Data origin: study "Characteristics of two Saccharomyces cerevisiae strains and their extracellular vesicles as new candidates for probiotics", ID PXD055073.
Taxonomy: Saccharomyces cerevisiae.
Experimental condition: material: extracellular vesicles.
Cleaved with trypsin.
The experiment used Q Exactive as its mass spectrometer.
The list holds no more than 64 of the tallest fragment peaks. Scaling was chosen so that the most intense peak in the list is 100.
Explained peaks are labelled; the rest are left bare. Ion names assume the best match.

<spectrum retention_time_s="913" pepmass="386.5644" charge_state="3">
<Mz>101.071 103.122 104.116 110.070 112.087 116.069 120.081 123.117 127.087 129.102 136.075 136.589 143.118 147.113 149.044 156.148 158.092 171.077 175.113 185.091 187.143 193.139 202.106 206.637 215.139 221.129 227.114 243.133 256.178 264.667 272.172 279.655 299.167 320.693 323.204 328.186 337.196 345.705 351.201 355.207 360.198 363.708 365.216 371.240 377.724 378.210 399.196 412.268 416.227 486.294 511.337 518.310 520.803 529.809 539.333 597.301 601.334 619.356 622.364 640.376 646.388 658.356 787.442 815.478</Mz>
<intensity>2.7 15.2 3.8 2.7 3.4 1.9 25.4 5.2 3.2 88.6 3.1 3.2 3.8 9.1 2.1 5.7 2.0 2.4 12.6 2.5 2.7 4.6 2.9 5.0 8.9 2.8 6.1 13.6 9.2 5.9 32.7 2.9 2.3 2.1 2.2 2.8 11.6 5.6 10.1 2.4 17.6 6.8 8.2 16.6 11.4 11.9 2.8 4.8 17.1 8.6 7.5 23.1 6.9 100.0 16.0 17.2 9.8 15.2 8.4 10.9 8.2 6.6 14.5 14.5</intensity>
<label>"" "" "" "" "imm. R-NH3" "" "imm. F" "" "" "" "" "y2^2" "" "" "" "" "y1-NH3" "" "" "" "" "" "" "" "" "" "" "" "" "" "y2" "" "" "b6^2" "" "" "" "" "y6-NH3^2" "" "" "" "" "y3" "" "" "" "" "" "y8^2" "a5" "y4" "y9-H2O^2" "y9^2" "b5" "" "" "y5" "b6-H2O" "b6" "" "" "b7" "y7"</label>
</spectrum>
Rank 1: VSRPVTFVPR (0.99)
Modifications: none
Share of listed intensity explained: 46%
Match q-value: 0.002
Measured neutral mass: 1156.671 Da
Peptide ends: one end was not made by the enzyme